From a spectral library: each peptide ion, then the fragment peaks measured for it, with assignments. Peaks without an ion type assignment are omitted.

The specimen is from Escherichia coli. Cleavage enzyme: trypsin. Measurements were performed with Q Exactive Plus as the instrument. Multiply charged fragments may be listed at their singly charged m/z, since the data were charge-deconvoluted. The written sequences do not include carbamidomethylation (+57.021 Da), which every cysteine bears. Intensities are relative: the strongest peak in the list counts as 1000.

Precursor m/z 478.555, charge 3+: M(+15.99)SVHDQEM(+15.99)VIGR
102.056 ... 93 = immonium E
110.071 ... 206 = immonium H
175.119 ... 385 = y1
232.140 ... 476 = y2
345.224 ... 1000 = y3
444.292 ... 783 = y4
527.327 ... 94 = y5-CH4SO
550.762 ... 118 = y9²⁺
591.328 ... 310 = y5
P(correct): 99%